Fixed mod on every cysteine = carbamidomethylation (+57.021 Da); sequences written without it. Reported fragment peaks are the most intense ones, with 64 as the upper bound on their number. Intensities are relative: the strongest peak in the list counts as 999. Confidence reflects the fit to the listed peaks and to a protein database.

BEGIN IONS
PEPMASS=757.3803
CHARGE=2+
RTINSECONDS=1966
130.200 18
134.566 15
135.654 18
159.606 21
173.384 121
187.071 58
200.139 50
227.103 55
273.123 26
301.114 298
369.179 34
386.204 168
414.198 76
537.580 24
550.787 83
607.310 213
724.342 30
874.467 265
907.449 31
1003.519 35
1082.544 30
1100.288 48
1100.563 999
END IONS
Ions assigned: 607.31 -> y5, 874.47 -> y8 +PGI, 1003.52 -> y9 +E, 1100.56 -> y10 +P, 550.79 -> y10++, 187.07 -> b2 +GE, 301.11 -> b3 +N, 414.20 -> b4 +I, 907.45 -> b9, 1082.54 -> y10-H2O, 273.12 -> a3, 386.20 -> a4, 227.10 -> PE internal
Ranking:
1. GENIPEPGIPESFK [probable, 90%]
Mods: none
Mass error: +0.0 ppm
Share of listed intensity explained: 86%
Backbone bonds with an ion: 6 of 13
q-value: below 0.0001
Protein match: DNA-directed RNA polymerase subunit beta (rpoB, A0A0D8FWV3)
Residues: 1108-1121
Organism: Ferrimicrobium acidiphilum
Observed mass: 1512.746 Da

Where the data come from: The origin of the sample is Ferrimicrobium acidiphilum DSM 19497. The sample: strain: DSM 19497; material: cells. The proteins underwent trypsin digestion. Fragmentation: HCD; instrument: Orbitrap Fusion.